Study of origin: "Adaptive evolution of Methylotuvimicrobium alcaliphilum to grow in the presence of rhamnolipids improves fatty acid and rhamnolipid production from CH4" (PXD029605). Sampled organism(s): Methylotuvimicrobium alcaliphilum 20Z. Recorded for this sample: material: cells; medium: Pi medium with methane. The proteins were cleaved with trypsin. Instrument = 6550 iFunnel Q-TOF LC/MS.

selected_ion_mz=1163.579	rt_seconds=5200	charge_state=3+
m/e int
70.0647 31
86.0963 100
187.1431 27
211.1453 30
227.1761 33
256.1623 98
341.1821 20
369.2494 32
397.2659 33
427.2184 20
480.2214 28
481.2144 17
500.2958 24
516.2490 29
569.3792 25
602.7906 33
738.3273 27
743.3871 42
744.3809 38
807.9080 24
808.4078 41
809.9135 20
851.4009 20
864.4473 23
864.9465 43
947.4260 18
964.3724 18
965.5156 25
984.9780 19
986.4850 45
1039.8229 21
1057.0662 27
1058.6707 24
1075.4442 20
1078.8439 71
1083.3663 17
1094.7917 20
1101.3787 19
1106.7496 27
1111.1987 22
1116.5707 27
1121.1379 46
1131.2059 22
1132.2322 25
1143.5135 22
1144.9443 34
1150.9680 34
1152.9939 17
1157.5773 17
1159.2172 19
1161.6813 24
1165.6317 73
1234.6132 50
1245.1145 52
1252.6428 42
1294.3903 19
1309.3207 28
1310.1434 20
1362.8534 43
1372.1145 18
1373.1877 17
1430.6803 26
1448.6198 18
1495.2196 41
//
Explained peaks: 602.79 y10++, 743.39 y13++ +PAI, 807.91 y14++ +E, 864.45 y15++ +I, 1373.19 y24++, 1430.68 y25++ +D, 1495.22 y26++ +E, 256.16 b3+ +AAL, 369.25 b4+ +L, 500.30 b5+ +M, 1448.62 b13+, 1157.58 prec-H2O+++, 70.06 imm. P, 86.10 imm. L/I, 808.41 y14++ 13C, 864.95 y15++ 13C
Rank 1: AALLMEDQNFDEALSLIEPAIESDRDNLSLR
Match probability: 90%
PTMs: none | Calculated monoisotopic mass: 3487.7141 Da | Explained intensity: 31% | Bonds covered: 10 of 30 | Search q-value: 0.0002 | From protein: Ancillary SecYEG translocon subunit/Cell division coordinator CpoB TPR domain-containing protein (MEALZ_1420, G4SX53) | Species: Methylotuvimicrobium alcaliphilum | Observed mass: 3487.715 Da | Residues whose order the peaks leave open: A1-L3, Q8-A13, L14-L16, P19-I21, E22-R31